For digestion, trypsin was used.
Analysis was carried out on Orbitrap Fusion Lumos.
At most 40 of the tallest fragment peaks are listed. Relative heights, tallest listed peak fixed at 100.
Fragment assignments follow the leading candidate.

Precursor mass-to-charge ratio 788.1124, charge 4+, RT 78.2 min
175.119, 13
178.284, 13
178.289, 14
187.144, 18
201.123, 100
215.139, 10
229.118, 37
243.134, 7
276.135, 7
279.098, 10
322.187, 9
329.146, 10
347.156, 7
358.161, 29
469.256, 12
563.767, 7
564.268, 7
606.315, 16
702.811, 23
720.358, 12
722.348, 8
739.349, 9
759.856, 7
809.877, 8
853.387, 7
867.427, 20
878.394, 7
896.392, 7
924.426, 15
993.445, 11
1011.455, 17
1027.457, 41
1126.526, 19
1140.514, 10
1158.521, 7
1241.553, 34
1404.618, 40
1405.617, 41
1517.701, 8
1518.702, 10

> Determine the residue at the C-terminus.
Arginine, written R.

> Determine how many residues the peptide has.
Its length is 27 residues.

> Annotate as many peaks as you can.
175.12,y1 +R
322.19,y2 +F
469.26,y3 +F
606.32,y4 +H
720.36,y5 +N
867.43,y6 +F
1027.46,y7 +C[+57.0215]
1126.53,y8 +V
563.77,y8^2+
1241.55,y9 +D
1404.62,y10 +Y
702.81,y10^2+
1517.70,y11 +I
809.88,y12^2+ +T
229.12,b2 +DL
358.16,b3 +E
722.35,b7
853.39,b8 +M
924.43,b9 +A
1011.46,b10 +S
1158.52,b11 +F
993.45,b10-18
1140.51,b11-18
1405.62,b25-18^2+
201.12,a2
187.14,TI-28 internal
215.14,TI internal
243.13,LE internal
276.14,FQ internal
279.10,YD internal
347.16,SSAT internal
564.27,y8^2+ isotope
1518.70,y11 isotope

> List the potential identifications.
#1 DLELGGHMASFQSSATIYDVC[+57.0215]FNHFFR: 99%

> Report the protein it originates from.
Pyruvate dehydrogenase E1 component (aceE, P0AFG9), residues 101 to 127.

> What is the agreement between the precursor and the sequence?
The calculated m/z is 788.1116, so the error is +1.1 ppm.

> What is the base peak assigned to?
The peak at m/z 201.123 is a2: the first 2 residues (DL), charge 1+, minus CO.